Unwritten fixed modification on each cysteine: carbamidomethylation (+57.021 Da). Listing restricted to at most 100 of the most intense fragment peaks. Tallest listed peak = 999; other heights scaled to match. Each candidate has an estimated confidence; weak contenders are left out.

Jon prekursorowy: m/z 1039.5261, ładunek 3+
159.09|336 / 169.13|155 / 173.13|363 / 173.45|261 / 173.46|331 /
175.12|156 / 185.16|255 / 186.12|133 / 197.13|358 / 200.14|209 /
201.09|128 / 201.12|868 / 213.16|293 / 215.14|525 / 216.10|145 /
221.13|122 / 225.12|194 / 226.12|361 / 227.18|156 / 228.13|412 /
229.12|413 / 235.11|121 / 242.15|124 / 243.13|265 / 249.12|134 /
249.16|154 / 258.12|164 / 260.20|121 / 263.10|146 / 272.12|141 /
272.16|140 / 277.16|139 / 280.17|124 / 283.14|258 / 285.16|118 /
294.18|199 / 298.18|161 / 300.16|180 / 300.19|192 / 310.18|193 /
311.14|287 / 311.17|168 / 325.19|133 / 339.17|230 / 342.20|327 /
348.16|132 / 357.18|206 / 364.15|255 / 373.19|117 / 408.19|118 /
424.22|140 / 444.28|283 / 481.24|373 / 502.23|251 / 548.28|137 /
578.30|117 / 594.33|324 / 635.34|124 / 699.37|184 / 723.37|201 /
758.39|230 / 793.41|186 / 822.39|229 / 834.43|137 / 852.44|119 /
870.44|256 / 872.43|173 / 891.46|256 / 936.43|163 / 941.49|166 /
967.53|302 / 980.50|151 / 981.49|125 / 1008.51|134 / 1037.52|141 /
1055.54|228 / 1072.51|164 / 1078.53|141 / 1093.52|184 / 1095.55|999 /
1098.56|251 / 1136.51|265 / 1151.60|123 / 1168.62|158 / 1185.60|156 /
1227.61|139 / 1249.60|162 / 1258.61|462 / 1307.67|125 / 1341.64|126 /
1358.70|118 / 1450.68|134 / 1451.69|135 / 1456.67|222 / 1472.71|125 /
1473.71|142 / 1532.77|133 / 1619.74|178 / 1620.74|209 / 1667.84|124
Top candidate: EINLKDDLNLTFDIDVYPQFELGNYK
P(correct): 0.99
Modified residues: none; Chemical formula: C143H214N32O46; Calculated mass: 3115.5390 Da; Matched intensity: 32%; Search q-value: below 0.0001; Protein: Trigger factor (tig, Q8R5Z2); Measured neutral mass: 3115.556 Da
Peak annotations: 1095.55 y9; 215.14 a2; 1258.61 y10; 481.24 y4; 594.33 y5; 243.13 b2; 870.44 y7; 364.15 internal TFD; 502.23 internal PQFE; 339.17 b3-H2O; 1055.54 b9; 357.18 b3; 723.37 y6; 225.12 b2-H2O; 310.18 y2; 300.16 internal ELG; 941.49 b8; 1168.62 b10; 1473.71 y12+i; 1037.52 b9-H2O; 1078.53 y9-NH3; 424.22 y3; 548.28 y9^2; 1472.71 y12; 635.34 b11^2; 1151.60 b10-NH3; 285.16 internal LGN; 373.19 internal PQF
Likely co-fragmented peptide: TVAWYDNEMSYTSQLIR (2+, m/z 1038.99): 175.12 y1; 201.12 b2; 272.16 b3; 1098.56 y9; 1227.61 y10; 1341.64 y11; 1456.67 y12; 1619.74 y13

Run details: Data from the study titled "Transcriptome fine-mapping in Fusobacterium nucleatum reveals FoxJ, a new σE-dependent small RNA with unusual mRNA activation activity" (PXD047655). Organism of origin: Fusobacterium nucleatum subsp. nucleatum ATCC 23726. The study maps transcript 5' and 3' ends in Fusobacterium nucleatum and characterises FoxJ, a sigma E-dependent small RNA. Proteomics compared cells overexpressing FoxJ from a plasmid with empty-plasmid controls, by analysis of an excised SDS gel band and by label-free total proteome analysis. Sample conditions: strain: ATCC 23726; material: cells; genome: NZ_CP028109.1. The proteins had been digested by trypsin. Recorded with HCD fragmentation (instrument: Orbitrap Fusion).